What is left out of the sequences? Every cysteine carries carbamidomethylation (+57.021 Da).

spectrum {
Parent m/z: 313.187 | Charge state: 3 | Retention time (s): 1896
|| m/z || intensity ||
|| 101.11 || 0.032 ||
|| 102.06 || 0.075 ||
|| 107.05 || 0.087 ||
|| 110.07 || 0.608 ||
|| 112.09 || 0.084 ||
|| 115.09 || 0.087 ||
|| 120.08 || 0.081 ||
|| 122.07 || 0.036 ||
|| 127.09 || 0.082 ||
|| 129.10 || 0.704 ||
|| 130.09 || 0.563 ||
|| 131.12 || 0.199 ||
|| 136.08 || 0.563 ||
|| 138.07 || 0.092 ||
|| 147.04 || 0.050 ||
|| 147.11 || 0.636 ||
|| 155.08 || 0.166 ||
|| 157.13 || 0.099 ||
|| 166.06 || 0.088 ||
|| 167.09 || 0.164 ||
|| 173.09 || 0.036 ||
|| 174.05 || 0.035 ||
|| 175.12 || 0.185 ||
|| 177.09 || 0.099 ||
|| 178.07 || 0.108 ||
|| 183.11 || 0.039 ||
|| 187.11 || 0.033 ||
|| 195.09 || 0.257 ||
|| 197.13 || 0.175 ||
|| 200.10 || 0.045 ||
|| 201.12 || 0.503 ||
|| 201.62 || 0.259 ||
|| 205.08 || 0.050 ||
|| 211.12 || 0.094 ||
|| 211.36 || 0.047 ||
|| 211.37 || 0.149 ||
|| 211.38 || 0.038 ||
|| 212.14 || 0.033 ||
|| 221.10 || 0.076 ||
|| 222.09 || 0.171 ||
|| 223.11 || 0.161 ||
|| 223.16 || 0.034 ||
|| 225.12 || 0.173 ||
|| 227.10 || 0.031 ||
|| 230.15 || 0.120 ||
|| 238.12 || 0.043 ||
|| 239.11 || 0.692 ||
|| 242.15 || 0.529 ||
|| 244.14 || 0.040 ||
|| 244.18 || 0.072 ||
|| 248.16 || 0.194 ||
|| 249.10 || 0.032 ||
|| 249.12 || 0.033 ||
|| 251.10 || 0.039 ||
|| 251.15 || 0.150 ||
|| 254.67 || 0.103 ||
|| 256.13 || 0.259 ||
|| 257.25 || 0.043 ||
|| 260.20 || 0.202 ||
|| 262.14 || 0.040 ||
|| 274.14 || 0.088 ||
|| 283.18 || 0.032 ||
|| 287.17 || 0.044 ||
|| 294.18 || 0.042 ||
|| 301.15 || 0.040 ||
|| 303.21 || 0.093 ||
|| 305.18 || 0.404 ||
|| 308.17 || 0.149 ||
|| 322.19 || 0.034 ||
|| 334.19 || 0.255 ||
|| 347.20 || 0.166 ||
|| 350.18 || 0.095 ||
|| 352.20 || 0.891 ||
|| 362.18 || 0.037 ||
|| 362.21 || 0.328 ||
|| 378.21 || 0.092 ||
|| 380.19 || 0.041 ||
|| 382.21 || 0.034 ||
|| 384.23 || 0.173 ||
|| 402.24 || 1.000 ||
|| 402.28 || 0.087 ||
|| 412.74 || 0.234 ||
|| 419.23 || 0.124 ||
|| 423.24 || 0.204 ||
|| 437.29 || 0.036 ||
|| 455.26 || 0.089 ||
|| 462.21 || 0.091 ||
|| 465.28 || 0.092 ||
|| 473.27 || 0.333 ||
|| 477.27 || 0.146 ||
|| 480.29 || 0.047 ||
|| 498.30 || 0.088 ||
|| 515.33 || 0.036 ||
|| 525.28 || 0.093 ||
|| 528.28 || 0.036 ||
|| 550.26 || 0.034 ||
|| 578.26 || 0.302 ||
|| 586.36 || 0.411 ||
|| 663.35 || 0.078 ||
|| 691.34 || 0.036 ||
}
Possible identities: {"ITHLAPGTK": "99%"}
Modifications: none
Elemental formula: C42H72N12O12
Monoisotopic mass: 936.5393 Da
Intensity explained: 57%
Cleavages seen: 8 of 8
Protein match: Calcium-regulated heat-stable protein 1 (CARHSP1, Q9Y2V2)
Position in protein: 128-136
Species: Homo sapiens
Neutral mass: 936.539 Da
Order not fixed by the main ion series: none
Fragment matches:
101.11 imm(K)
110.07 imm(H)
127.09 internal PG-CO
129.10 y1-H2O
130.09 y1-NH3
147.11 y1
155.08 internal PG
197.13 b2-H2O
201.62 y4++
211.12 internal TH-CO
221.10 internal TH-H2O
223.16 internal HL-CO
230.15 y2-H2O
238.12 internal PGT-H2O
239.11 internal TH
248.16 y2
251.15 internal HL
256.13 internal PGT
287.17 y3-H2O
305.18 y3
322.19 internal HLA
334.19 b3-H2O
352.20 b3
362.21 y7++
384.23 y4-H2O
402.24 y4
412.74 y8++
423.24 internal THLA
437.29 a4
455.26 y5-H2O
465.28 b4
473.27 y5
586.36 y6

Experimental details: The origin of the sample is Homo sapiens. Experimental condition: material: stimulated saliva; extract: LysC and trypsin digest; method: nano-LC C18 reversed phase, Q Exactive HF, top12 DDA HCD. The spectra were recorded with HCD fragmentation.